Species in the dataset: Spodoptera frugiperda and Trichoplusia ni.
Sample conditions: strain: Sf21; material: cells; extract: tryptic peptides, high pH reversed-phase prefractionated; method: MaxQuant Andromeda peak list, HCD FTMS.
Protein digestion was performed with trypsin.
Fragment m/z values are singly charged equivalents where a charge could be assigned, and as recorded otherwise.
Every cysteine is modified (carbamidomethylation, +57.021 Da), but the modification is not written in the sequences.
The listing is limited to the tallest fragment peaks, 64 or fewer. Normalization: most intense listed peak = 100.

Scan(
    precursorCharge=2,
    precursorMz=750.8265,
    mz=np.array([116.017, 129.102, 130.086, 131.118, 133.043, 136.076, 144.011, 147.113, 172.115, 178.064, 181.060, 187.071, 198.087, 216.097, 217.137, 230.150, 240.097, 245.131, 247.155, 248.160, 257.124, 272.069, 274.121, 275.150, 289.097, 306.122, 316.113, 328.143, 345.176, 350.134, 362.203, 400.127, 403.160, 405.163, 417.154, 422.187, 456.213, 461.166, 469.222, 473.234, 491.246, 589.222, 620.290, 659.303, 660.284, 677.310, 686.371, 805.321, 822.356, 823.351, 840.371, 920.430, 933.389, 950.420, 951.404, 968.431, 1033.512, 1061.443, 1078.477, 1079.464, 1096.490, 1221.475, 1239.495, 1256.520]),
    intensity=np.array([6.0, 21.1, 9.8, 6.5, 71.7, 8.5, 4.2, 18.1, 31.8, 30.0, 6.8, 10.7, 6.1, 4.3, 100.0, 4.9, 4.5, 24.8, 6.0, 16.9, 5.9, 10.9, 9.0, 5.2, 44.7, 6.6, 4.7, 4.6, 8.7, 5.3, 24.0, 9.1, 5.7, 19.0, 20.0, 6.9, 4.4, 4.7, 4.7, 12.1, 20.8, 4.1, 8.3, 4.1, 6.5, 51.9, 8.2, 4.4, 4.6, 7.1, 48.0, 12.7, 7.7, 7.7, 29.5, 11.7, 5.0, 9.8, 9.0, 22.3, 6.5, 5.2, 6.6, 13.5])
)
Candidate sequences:
1) MLCQQYGEENTK (very high, 99%)
Molecular formula: C61H97N17O23S2 | Calculated monoisotopic mass: 1499.6385 Da | Precursor mass error: -0.0 ppm | Share of listed intensity explained: 77% | Bonds covered: 10 of 11 | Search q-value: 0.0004
Assigned peaks:
- a2, 217.137
- imm C(cam), 133.043
- y6, 677.310
- y7, 840.371
- int CQ, 289.097
- y8-17, 951.404
- b2, 245.131
- y3, 362.203
- y9-17, 1079.464
- y1-18, 129.102
- y4, 491.246
- int CQQ, 417.154
- b3, 405.163
- y1, 147.113
- y2, 248.160
- y10, 1256.520
- y4-18, 473.234
- y8, 968.431
- int GE, 187.071
- y1-17, 130.086
- y9-18, 1078.477
- int LC, 274.121
- y3-17, 345.176
- imm Y, 136.076
- y5, 620.290
- y8-18, 950.420
- y7-17, 823.351
- y10-17, 1239.495
- y6-17, 660.284
- y9, 1096.490
- int NT-18, 198.087
- int QQ, 257.124
- int YGE, 350.134
- y2-18, 230.150
- int GEE, 316.113
- y7-18, 822.356
- int NT, 216.097
- y6-18, 659.303